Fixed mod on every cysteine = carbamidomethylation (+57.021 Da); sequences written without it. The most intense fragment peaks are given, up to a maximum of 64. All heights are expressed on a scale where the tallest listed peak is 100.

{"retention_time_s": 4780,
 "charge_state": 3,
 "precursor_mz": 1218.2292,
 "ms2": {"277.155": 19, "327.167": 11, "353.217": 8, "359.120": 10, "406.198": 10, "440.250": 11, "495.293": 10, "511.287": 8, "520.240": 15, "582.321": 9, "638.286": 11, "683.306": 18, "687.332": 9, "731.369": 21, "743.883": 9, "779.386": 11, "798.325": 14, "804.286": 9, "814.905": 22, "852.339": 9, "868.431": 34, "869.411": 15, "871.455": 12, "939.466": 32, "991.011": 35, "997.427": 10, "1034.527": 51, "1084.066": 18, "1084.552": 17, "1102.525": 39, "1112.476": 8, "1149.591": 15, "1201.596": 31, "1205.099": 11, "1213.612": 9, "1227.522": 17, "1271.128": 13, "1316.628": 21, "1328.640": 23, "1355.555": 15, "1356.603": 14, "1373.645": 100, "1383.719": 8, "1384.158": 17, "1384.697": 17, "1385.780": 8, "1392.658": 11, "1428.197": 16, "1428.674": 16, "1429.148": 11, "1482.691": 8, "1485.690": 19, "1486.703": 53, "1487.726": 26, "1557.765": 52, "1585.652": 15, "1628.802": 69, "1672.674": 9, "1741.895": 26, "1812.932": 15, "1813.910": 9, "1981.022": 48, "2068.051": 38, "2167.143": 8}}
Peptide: YLENYDAQDDQMVSPAAIAALGDVYAHNNQLDK
Certainty: almost certain
Modified residues: none
Elemental formula: C158H238N42O56S
Theoretical neutral mass: 3651.6788 Da
Mass error: -3.6 ppm
Intensity explained: 79%
Bonds covered: 24 of 32
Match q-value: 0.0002
Organism: Segatella baroniae
Measured neutral mass: 3651.666 Da
Order taken from the database: Y1-L2, P15-A16, A20-L21, N28-K33
Peak labels:
mz,ion
277.155,b2
327.167,internal SPAA
353.217,internal PAAI
359.120,internal QDD
406.198,b3
495.293,internal PAAIAA
520.240,b4
683.306,b5
687.332,y12 2+
731.369,y6
779.386,y14 2+
798.325,b6
814.905,y15 2+
852.339,b7-NH3
868.431,y7
871.455,y16 2+
939.466,y8
991.011,y19 2+
997.427,b8
1034.527,y20 2+
1084.066,y21 2+
1102.525,y9
1149.591,y22 2+
1201.596,y10
1205.099,y23-NH3 2+
1213.612,y23 2+
1271.128,y24 2+
1316.628,y11
1328.640,y25 2+
1355.555,b11
1356.603,y12-NH3
1373.645,y12
1384.158,y26-NH3 2+
1392.658,y26 2+
1428.197,y27 2+
1485.690,y28 2+
1557.765,y14
1585.652,b13
1628.802,y15
1672.674,b14
1741.895,y16
1812.932,y17
1981.022,y19
2068.051,y20
2167.143,y21

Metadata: The sample was prepared from Segatella baroniae B14. Sample conditions: strain: B14; material: cells; medium: M2-B. Protease for the digest: trypsin. Precursors were fragmented using HCD; instrument: Q Exactive HF.